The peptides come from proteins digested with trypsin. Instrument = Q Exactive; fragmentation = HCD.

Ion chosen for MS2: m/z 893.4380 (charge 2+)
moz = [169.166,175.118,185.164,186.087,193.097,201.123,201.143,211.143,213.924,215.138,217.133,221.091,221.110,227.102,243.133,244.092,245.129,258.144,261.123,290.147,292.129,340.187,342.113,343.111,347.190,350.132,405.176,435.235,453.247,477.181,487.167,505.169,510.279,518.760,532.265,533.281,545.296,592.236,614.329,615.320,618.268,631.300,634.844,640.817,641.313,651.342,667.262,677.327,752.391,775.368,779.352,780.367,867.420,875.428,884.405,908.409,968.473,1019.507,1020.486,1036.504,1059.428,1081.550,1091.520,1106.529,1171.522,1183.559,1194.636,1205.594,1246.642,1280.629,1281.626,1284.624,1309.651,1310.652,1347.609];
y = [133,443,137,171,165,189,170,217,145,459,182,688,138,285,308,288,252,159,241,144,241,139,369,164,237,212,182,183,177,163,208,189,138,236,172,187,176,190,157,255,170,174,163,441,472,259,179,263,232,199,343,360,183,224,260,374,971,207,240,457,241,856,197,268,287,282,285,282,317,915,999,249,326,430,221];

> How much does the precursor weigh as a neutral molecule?
The value is 1784.861 Da, the product of (m/z − 1.00728) and 2.

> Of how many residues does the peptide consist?
It has 17 residues.

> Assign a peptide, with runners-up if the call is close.
YGAGQDLLTDTFSGNVK - high, 99%

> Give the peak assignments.
* 186.087 = internal GAG
* 193.097 = a2
* 221.091 = b2
* 292.129 = b3
* 592.236 = b6
* 651.342 = y6
* 752.391 = y7
* 867.420 = y8
* 968.473 = y9
* 1081.550 = y10
* 1194.636 = y11
* 1309.651 = y12
* 1310.652 = y12+i

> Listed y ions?
y6, y7, y8, y9, y10, y11 and y12.

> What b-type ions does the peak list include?
b2, b3 and b6.